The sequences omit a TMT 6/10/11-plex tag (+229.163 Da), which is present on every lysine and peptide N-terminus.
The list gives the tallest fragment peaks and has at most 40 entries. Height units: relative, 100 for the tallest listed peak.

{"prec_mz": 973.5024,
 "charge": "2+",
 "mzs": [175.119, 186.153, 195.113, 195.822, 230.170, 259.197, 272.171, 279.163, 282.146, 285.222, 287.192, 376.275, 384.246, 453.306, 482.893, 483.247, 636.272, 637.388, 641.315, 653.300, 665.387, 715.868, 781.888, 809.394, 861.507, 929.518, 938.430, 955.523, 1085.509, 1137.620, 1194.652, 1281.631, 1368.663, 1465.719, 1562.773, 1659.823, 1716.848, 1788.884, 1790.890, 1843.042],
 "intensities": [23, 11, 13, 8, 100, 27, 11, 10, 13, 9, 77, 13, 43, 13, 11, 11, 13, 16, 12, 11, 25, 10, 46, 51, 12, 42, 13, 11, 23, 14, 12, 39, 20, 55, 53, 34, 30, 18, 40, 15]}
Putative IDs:
* GPPPSPVFEGVYNNSR (prob. 0.99)
Chemical formula: C85[13C]4H133N22[15N]O26
Backbone bonds with an ion: 11 of 15
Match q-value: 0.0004
Protein: Ataxin 2 like (ATXN2L, A0A8C0R9B6)
Species: Canis lupus
Observed mass: 1944.990 Da
Ions assigned:
ion	m/z
y1	175.119
internal-PP	195.113
intact tag	230.170
a1	259.197
internal-PPS	282.146
b1	287.192
b2	384.246
a3	453.306
y5-NH3	636.272
a5	637.388
y11++	641.315
y5	653.300
b5	665.387
y14++	781.888
y7	809.394
b7	861.507
y8	938.430
y9	1085.509
b9	1137.620
b10	1194.652
y11	1281.631
y12	1368.663
y13	1465.719
y14	1562.773
y15	1659.823

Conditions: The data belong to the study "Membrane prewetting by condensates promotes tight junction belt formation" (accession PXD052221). In terms of species, the sample is from Canis lupus familiaris. Conditions of this sample: strain: MDCK-II. The protein sample was treated with trypsin for digestion. Spectra from Orbitrap Fusion Lumos.